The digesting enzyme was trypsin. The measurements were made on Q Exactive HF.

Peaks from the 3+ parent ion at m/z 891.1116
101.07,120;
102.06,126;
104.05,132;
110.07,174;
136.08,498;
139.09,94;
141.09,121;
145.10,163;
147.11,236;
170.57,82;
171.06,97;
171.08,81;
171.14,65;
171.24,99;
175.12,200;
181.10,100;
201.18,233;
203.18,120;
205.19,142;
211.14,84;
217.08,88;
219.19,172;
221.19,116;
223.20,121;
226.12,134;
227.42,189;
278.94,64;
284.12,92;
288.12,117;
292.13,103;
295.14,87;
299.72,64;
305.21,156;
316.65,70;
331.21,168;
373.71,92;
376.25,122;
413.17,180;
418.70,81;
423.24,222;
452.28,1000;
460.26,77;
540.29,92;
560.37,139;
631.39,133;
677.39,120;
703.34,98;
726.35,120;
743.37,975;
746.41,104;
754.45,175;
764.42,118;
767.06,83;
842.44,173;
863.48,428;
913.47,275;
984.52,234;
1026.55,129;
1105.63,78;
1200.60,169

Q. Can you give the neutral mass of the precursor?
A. (m/z − 1.00728) × 3 = 2670.313 Da.

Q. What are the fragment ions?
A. 175.12 (y(1) +R); 331.21 (y(3) +VG); 460.26 (y(4) +E); 743.37 (y(7) +PGE); 842.44 (y(8) +V); 913.47 (y(9) +A); 984.52 (y(10) +A); 1200.60 (y(12) +SE); 452.28 (b(1) +[iTRAQ8plex]-F); 677.39 (b(3) +PQ); 764.42 (b(4) +S); 863.48 (b(5) +V); 1026.55 (b(6) +Y); 726.35 (y(7)-NH3); 746.41 (b(4)-H2O); 217.08 (int SE); 226.12 (int PQ); 284.12 (int PGE); 288.12 (int SEA); 292.13 (int YQ); 413.17 (int PGEE); 703.34 (int PQSVYQ); 101.07 (immonium Q); 102.06 (immonium E); 104.05 (immonium M); 136.08 (immonium Y)

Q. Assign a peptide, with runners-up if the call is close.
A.
  [iTRAQ8plex]-FPQSVYQMSVSEAAVPGEEVGR (confidence 99%)

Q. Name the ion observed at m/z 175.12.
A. That's y(1) at m/z 175.12, in other words the last residue (R), charge 1+.

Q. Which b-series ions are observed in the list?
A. b1, b3, b4, b5 and b6.

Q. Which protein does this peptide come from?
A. Cadherin domain-containing protein (A0A8C2SFP6), residues 268 to 289 (shared; other genes: 2).